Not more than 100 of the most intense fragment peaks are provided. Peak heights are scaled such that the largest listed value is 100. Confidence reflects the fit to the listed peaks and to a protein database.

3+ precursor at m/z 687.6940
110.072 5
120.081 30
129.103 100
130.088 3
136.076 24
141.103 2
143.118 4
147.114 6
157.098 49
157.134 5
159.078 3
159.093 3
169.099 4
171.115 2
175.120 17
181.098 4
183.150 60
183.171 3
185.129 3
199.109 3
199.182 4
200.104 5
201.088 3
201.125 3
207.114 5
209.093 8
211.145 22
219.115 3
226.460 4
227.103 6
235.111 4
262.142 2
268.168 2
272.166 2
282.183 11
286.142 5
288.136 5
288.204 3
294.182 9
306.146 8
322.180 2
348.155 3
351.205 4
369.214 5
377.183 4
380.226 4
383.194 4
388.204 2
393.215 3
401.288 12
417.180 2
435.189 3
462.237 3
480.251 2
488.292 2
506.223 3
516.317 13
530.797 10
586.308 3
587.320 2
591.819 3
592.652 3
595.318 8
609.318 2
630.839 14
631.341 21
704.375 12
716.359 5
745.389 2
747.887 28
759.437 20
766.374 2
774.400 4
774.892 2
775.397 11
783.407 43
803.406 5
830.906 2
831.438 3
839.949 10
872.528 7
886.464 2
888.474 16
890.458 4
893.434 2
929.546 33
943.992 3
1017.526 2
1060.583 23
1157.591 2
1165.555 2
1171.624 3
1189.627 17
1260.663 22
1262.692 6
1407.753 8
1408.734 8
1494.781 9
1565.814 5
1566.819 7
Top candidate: GVEPIASFAEMGIKDDLLR
Confidence: high, 99%
Molecular formula: C91H149N23O29S
Explained peaks:
120.08: immonium F
129.10: a2
143.12: int(GI-CO)
157.10: b2
157.13: int(IA-CO)
159.08: int(AS)
171.12: int(GI)
175.12: y1
183.15: int(PI-CO)
185.13: int(IA)
199.11: int(EP-CO)
201.09: int(AE)
207.11: int(SF-CO)
209.09: int(EP-H2O)
211.15: int(PI)
219.12: int(FA)
227.10: int(EP)
235.11: int(SF)
282.18: int(PIA)
286.14: b3
288.14: int(ASF-H2O)
288.20: y2
306.15: int(ASF)
348.16: int(FAE)
369.21: int(PIAS)
377.18: int(ASFA)
380.23: y6++
383.19: b4
401.29: y3
435.19: int(SFAE)
516.32: y4
530.80: y9++
586.31: y10-H2O++
587.32: int(PIASFA)
592.65: y16+++
595.32: y10++
630.84: y11++
631.34: y5
704.38: y12++
747.89: y13++
759.44: y6
774.40: y14-H2O++
774.89: y14-NH3++
783.41: y14++
830.91: b16++
831.44: y15-NH3++
839.95: y15++
872.53: y7
888.47: y16++
929.55: y8
943.99: b18++
1060.58: y9
1171.62: y10-H2O
1189.63: y10
1260.66: y11
1407.75: y12
1494.78: y13
1565.81: y14
1566.82: y14 isotope

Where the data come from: Proteolysis: trypsin. Fragmentation was done with HCD.